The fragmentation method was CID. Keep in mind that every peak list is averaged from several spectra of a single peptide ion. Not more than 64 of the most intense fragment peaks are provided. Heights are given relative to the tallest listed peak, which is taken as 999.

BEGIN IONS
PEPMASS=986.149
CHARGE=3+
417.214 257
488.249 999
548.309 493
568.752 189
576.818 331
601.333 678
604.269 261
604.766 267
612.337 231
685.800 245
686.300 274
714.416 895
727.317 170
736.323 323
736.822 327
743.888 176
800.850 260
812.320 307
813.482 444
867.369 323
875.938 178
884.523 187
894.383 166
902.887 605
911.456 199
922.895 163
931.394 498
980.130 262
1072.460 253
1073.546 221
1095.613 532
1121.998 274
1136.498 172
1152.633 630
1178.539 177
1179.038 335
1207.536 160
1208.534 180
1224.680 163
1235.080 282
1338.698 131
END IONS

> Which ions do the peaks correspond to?
417.214 → y3
488.249 → y4
548.309 → y10^2
568.752 → b10^2
576.818 → y11^2
601.333 → y5
604.269 → b11^2
604.766 → b11^2 M+1
612.337 → y12^2
685.800 → b12^2
686.300 → b12^2 M+1
714.416 → y6
727.317 → b13-18^2
736.323 → b13^2
736.822 → b13^2 M+1
800.850 → b14-18^2
812.320 → b7
813.482 → y7
867.369 → b15^2
884.523 → y8
902.887 → b16^2
931.394 → b17^2
980.130 → prec-18^3
1072.460 → b20^2
1095.613 → y10
1121.998 → b21^2
1136.498 → b10
1152.633 → y11
1178.539 → b22^2
1179.038 → b22^2 M+1
1207.536 → b11
1208.534 → b11 M+1
1235.080 → b23^2
1338.698 → y13

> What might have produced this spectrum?
WNHSEGTPQVAYTFDAGPNAVLIAQNR
Confidence: 0.99
Alternatives: none

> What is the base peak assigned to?
m/z 488.249: y4, the last 4 residues (AQNR), charge 1+.

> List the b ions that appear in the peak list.
b7, b10, b11, b12, b13, b15, b16, b17, b20, b21, b22 and b23.